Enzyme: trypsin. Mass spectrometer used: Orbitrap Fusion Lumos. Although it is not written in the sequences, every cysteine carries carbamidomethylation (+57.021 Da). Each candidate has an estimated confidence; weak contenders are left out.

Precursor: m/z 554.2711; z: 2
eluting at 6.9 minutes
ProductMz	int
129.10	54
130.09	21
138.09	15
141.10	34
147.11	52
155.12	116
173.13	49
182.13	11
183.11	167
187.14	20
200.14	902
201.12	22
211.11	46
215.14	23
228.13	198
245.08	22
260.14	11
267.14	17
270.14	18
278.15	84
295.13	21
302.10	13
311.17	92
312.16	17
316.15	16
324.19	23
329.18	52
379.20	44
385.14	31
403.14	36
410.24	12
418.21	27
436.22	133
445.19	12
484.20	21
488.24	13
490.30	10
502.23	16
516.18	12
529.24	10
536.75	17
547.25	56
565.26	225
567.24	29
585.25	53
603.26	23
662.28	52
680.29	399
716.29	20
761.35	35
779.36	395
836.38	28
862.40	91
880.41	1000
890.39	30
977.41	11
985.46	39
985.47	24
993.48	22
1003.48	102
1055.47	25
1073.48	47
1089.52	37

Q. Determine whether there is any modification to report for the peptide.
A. No reportable modification.

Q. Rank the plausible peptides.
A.
#1 NLTVDEGTMK, 99%

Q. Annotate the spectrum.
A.
129.10  y1-H2O
130.09  y1-NH3
147.11  y1
173.13  internal TV-CO
183.11  internal TV-H2O
187.14  internal LT-CO
200.14  a2
201.12  internal TV
211.11  b2-NH3
215.14  internal LT
228.13  b2
245.08  internal DE
260.14  y2-H2O
278.15  y2
302.10  internal DEG
311.17  b3-H2O
312.16  b3-NH3
316.15  internal TVD
329.18  b3
379.20  y3
403.14  internal DEGT
410.24  b4-H2O
418.21  y4-H2O
436.22  y4
445.19  internal TVDE
488.24  y9-H2O++
547.25  y5-H2O
565.26  y5
662.28  y6-H2O
680.29  y6
761.35  y7-H2O
779.36  y7
862.40  y8-H2O
880.41  y8
993.48  y9